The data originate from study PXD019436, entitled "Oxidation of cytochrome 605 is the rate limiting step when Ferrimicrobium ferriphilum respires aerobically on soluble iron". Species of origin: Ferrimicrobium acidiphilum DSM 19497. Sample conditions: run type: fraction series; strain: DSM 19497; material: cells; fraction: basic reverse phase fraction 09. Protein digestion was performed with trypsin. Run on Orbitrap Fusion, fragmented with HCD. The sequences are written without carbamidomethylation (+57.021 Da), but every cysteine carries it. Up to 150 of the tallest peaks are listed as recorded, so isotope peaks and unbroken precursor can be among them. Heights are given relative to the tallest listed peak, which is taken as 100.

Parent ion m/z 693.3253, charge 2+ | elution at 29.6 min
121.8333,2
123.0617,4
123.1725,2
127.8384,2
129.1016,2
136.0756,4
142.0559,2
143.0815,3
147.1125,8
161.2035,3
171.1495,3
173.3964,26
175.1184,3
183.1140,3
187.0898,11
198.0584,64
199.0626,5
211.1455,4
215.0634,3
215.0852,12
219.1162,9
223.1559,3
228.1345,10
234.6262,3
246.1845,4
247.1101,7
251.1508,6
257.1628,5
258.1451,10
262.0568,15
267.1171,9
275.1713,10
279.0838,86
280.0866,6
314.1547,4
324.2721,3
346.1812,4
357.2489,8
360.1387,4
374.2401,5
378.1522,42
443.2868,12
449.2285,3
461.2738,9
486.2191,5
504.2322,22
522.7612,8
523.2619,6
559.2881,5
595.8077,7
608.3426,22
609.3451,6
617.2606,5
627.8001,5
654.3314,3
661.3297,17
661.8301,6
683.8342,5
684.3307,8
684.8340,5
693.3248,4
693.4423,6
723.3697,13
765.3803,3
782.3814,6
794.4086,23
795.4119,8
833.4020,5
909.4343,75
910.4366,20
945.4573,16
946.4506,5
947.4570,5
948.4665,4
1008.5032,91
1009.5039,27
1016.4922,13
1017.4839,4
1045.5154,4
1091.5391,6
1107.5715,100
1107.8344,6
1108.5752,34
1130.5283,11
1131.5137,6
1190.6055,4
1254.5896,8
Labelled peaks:
147.1125 y1 +K
275.1713 y2 +Q
374.2401 y3 +V
461.2738 y4 +S
608.3426 y5 +F
723.3697 y6 +D
794.4086 y7 +A
909.4343 y8 +D
1008.5032 y9 +V
1107.5715 y10 +V
279.0838 b2 +MM[+15.9949]
378.1522 b3 +V
129.1016 y1-H2O
257.1628 y2-H2O
258.1451 y2-NH3
1190.6055 y11-CH4SO
215.0852 b2-CH4SO
314.1547 b3-CH4SO
360.1387 b3-H2O
661.3297 parent-CH4SO 2+
693.3248 parent 2+
219.1162 internal M[+15.9949]V-CO
228.1345 internal VQ
247.1101 internal M[+15.9949]V
346.1812 internal M[+15.9949]VV
280.0866 b2 M+1
609.3451 y5 M+1
661.8301 parent-CH4SO 2+ M+1
795.4119 y7 M+1
910.4366 y8 M+1
1009.5039 y9 M+1
1108.5752 y10 M+1
Candidate: MM[+15.9949]VVDADFSVQK
How sure: 95%
Molecular formula: C59H96N14O20S2
Calculated mass: 1384.6367 Da
Explained intensity: 63%
Bonds covered: 10 of 11
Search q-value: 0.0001
From protein: Periplasmic binding protein domain-containing protein (FEAC_28220, A0A0D8FQN3)
Species: Ferrimicrobium acidiphilum
Order not fixed by the main ion series: M1-M2